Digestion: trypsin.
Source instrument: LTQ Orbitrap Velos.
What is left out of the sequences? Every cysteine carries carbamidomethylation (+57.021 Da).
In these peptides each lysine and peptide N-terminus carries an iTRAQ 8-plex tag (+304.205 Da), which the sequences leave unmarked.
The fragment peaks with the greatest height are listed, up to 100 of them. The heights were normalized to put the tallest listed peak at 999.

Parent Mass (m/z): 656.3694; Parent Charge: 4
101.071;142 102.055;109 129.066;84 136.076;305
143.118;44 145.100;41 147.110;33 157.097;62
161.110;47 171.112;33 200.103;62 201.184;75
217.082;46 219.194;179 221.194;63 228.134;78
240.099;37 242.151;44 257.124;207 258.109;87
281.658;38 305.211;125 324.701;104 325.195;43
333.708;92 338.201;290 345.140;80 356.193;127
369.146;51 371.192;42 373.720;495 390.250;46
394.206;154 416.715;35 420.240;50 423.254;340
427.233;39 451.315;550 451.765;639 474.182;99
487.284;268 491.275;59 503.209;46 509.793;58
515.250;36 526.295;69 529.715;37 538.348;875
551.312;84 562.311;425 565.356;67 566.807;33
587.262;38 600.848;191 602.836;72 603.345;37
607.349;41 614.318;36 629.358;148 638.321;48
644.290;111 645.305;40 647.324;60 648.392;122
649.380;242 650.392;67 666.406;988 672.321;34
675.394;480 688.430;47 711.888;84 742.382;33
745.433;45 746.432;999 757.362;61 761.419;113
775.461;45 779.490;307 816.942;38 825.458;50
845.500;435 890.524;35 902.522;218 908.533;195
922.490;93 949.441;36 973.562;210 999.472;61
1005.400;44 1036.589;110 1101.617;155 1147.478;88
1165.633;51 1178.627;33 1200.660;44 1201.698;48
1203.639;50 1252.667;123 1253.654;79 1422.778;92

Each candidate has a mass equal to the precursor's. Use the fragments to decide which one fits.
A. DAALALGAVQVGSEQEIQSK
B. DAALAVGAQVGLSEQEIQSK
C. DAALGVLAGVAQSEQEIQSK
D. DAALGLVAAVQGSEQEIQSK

Option B. Per candidate, the matched b and y ions number 15 for A, 23 for B, 14 for C and 15 for D.

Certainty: 99%
Fragment ions: 101.071 imm. Q, 102.055 imm. E, 129.066 internal-GA, 143.118 internal-AV-CO, 157.097 internal-VG, 171.112 internal-AV, 200.103 internal-AQ, 217.082 internal-SE, 228.134 internal-QV, 240.099 internal-EQ-H2O, 242.151 internal-IQ, 257.124 internal-GAQ, 258.109 internal-EQ, 305.211 intact tag, 324.701 y3-H2O++, 325.195 y3-NH3++, 333.708 y3++, 345.140 internal-SEQ, 356.193 internal-VGAQ, 371.192 internal-QEI, 390.250 y4++, 420.240 b1, 451.315 y1, 474.182 internal-SEQE, 491.275 b2, 509.793 y6-H2O++, 538.348 y2, 562.311 b3, 648.392 y3-H2O, 649.380 y3-NH3, 666.406 y3, 675.394 b4, 711.888 y10++, 746.432 b5, 761.419 y11++, 779.490 y4, 816.942 y12-NH3++, 825.458 y12++, 845.500 b6, 890.524 y5-H2O, 902.522 b7, 908.533 y5, 973.562 b8, 1036.589 y6, 1101.617 b9, 1165.633 y7, 1252.667 y8, 1422.778 y10